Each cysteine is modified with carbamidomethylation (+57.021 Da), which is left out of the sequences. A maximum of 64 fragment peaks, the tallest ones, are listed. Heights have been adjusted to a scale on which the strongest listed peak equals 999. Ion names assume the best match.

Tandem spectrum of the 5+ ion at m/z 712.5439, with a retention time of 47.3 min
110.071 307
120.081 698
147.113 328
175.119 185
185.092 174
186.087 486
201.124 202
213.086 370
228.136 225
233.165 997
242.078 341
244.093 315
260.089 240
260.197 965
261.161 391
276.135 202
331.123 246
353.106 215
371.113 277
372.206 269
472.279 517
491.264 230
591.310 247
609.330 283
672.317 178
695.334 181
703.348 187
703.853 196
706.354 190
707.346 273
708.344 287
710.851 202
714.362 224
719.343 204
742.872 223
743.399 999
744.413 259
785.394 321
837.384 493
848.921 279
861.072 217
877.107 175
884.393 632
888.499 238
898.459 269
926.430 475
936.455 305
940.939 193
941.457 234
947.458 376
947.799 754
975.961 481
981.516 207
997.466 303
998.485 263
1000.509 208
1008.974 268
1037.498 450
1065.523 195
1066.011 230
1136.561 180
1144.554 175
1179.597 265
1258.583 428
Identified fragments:
233.165 → a2
260.197 → y2
947.799 → y25+++ M+1
120.081 → F immonium
884.393 → y7
472.279 → y4
1258.583 → y10
261.161 → b2
947.458 → y25+++
242.078 → int. DSG-H2O
147.113 → y1
110.071 → H immonium
997.466 → y8
609.330 → y5
707.346 → y6-NH3
1008.974 → y17++
331.123 → int. QDS
260.089 → int. DSG
1066.011 → b20++
719.343 → b7
1065.523 → y18++
706.354 → y6-H2O
1144.554 → y9
Candidates:
  LFQDSGAPDGTLNIIHGQHEAVNFICDHPDIK: 90%
Molecular formula: C156H236N44O50S; Precursor error: -4.7 ppm; Matched intensity: 45%; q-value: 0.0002; From protein: Methylmalonate-semialdehyde/malonate-semialdehyde dehydrogenase [acylating], mitochondrial (ALDH6A1, Q07536); Location: 226-257; Species: Bos taurus; Observed mass: 3557.683 Da; Order taken from the database: L1-F2, Q3-A7, P8-I14, H16-E20, A21-V22, C26-D27, P29-D30

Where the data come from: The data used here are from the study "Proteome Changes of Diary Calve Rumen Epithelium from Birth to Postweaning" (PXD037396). Sample source (organism): Bos taurus. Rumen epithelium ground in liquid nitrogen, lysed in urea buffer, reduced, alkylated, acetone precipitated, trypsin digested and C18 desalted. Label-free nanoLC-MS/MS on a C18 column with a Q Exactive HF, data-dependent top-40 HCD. Sample details: strain: Holstein; material: rumen epithelium. enzyme=trypsin. Instrument: Q Exactive HF (fragmentation by HCD).